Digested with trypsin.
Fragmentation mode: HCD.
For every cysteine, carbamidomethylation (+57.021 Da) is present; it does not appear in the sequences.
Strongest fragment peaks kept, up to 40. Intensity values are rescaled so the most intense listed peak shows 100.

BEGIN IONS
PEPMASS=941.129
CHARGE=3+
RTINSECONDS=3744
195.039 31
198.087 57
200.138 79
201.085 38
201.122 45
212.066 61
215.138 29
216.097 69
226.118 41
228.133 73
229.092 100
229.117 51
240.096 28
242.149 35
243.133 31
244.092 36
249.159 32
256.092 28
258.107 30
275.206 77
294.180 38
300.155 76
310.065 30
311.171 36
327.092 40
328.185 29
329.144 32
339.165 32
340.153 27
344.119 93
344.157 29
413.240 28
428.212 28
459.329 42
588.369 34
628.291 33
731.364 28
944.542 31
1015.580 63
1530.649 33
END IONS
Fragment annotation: y2 275.206 | y4 459.329 | y5 588.369 | y8 944.542 | y9 1015.580 | b2 229.092 | b3 344.119 | b13 1530.649 | b2-NH3 212.066 | b3-NH3 327.092 | internal IEG 300.155 | internal AEQ 329.144 | internal VEAI 413.240 | internal AEQV 428.212
Candidate: NNDLEMTHFIEGEYLAEQVEAIKK (confidence 0.90)
Molecular formula: C124H193N31O42S
Share of listed intensity explained: 42%
Bonds covered: 8 of 23
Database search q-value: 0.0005
Neutral mass: 2820.365 Da